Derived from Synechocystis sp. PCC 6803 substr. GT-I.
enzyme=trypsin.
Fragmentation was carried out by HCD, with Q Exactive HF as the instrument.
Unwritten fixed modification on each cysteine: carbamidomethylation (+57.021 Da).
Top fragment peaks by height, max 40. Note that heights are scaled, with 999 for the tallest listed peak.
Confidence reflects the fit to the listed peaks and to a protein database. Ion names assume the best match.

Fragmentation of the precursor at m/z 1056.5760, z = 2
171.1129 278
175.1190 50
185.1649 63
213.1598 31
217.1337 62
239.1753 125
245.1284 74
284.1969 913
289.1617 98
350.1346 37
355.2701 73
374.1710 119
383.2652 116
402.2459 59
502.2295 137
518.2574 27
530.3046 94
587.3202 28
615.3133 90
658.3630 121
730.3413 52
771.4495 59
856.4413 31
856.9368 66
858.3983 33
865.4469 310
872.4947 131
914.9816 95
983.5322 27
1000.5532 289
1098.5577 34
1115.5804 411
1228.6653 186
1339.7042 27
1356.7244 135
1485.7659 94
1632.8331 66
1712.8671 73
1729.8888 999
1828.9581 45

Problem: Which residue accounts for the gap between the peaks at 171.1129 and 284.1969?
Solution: With a residue mass of 113.0841, leucine or isoleucine (L/I) matches the gap of 113.0840.

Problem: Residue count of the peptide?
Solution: 18 amino acid residues.

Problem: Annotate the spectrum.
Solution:
1729.8888 → y14
284.1969 → b3
1115.5804 → y9
865.4469 → y14(2+)
1000.5532 → y8
171.1129 → b2
1228.6653 → y10
502.2295 → int(PFEQ)
1356.7244 → y11
872.4947 → y7
658.3630 → y5
374.1710 → int(PFE)
383.2652 → b4
289.1617 → y2
914.9816 → y15(2+)
530.3046 → y4
1485.7659 → y12
615.3133 → int(PFEQL)
245.1284 → int(PF)
355.2701 → a4
1712.8671 → y14-NH3
856.9368 → y14-NH3(2+)
1632.8331 → y13
185.1649 → int(VI-CO)
217.1337 → int(PF-CO)
771.4495 → y6
402.2459 → y3
730.3413 → int(PFEQLN[+0.9840])
175.1190 → y1
1828.9581 → y15
1098.5577 → y9-NH3
856.4413 → y14-H2O(2+)
213.1598 → int(VI)
1339.7042 → y11-NH3
983.5322 → y8-NH3
518.2574 → int(FEQL)

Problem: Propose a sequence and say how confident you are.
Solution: AVIVPFEQLN[+0.9840]QTLQQINR, 0.99

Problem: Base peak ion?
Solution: The peak at m/z 1729.8888 is y14: the last 14 residues (PFEQLNQTLQQINR), charge 1+.

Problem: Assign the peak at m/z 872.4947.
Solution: The signal at m/z 872.4947 corresponds to y7, namely the last 7 residues (TLQQINR), charge 1+.

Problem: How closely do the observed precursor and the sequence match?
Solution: The m/z should be 1056.5760 in theory, so the error is 0.0 ppm.